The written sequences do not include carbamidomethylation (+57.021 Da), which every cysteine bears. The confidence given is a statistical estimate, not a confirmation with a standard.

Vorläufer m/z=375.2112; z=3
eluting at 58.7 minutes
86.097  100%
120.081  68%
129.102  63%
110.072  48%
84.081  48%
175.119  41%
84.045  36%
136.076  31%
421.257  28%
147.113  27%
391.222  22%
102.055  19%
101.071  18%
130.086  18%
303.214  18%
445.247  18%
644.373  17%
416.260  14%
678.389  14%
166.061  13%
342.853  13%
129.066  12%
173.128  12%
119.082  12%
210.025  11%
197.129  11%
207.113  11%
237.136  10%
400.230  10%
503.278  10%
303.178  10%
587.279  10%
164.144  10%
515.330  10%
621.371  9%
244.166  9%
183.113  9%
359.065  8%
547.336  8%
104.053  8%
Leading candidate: TQIHEVLQR
Probability: 99%
Runners-up: none found
Precursor mass error: -2.5 ppm
Matched intensity: 40%
Backbone bonds with an ion: 6 of 8
Fragment matches:
- imm(E-18), 84.045
- imm(L/I), 86.097
- imm(Q), 101.071
- imm(E), 102.055
- imm(H), 110.072
- y1, 175.119
- y2, 303.178
- y6^2, 391.222
- y3, 416.260
- y8-17^2, 503.278
- y4, 515.330
- y5, 644.373

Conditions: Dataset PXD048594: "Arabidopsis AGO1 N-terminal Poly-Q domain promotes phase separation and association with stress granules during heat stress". This one is from Arabidopsis thaliana. Sample conditions: material: seedlings, GFP immunoprecipitate. The proteins were cleaved with trypsin. Mass spectrometer used: Q Exactive Plus.